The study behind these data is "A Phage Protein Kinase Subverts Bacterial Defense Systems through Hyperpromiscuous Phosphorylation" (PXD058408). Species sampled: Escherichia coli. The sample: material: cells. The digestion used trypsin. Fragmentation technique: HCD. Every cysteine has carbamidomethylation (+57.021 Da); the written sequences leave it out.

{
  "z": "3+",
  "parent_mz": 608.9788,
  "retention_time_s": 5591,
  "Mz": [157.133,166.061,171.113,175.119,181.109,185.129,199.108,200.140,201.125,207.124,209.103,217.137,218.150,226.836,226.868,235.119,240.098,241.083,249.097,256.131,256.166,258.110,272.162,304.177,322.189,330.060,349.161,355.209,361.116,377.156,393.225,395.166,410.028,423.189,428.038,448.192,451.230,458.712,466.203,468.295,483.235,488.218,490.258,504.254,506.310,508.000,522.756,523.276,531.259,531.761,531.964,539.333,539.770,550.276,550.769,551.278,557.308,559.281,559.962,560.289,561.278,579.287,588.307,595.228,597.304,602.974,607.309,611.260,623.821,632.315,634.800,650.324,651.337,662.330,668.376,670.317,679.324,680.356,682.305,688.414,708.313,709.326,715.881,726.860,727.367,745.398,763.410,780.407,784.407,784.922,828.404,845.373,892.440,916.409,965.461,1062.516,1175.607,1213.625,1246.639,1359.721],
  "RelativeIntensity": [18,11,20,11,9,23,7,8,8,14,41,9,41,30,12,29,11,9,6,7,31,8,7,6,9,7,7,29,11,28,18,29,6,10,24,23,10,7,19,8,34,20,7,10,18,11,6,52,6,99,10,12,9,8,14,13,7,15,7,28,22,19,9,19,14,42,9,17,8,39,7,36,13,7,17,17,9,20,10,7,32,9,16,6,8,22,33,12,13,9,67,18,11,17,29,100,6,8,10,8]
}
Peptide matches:
  EQHAIAIPHCEAIHAK - confident, 99%
Chemical formula: C79H125N25O23S
Monoisotopic mass: 1823.9101 Da
Precursor mass error: +2.5 ppm
Matched intensity: 71%
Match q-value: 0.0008
Source protein: PTS system galactitol-specific EIIA component (gatA, P69814)
Species: Escherichia coli
Cleavage: one end was not made by the enzyme
Order taken from the database: E1-Q2, A15-K16
Ions assigned: 157.133 [AI-CO internal] | 181.109 [HA-CO internal] | 185.129 [AI internal] | 200.140 [y2-H2O] | 201.125 [y2-NH3] | 207.124 [PH-CO internal] | 209.103 [HA internal] | 218.150 [y2] | 235.119 [PH internal] | 240.098 [b2-H2O] | 241.083 [b2-NH3] | 256.166 [AIA internal] | 258.110 [b2] | 322.189 [HAI internal] | 355.209 [y3] | 361.116 [CEA internal] | 377.156 [b3-H2O] | 393.225 [HAIA internal] | 395.166 [b3] | 448.192 [b4-H2O] | 451.230 [EAIH internal] | 466.203 [b4] | 468.295 [y4] | 483.235 [y8^2] | 490.258 [b9-H2O^2] | 522.756 [y9-H2O^2] | 523.276 [y14^3] | 531.761 [y9^2] | 539.333 [y5] | 561.278 [b5-H2O] | 579.287 [b5] | 588.307 [y10^2] | 595.228 [PHCEA internal] | 602.974 [precursor-H2O^3] | 623.821 [y11^2] | 632.315 [b6-H2O] | 634.800 [b11-H2O^2] | 650.324 [b6] | 651.337 [y6-NH3] | 668.376 [y6] | 670.317 [b12-H2O^2] | 679.324 [b12^2] | 680.356 [y12^2] | 708.313 [PHCEAI internal] | 715.881 [y13^2] | 726.860 [b13-H2O^2] | 727.367 [b13-H2O^2 M+1] | 745.398 [b7-H2O] | 763.410 [b7] | 784.407 [y14^2] | 828.404 [y7] | 965.461 [y8] | 1062.516 [y9] | 1175.607 [y10] | 1246.639 [y11] | 1359.721 [y12]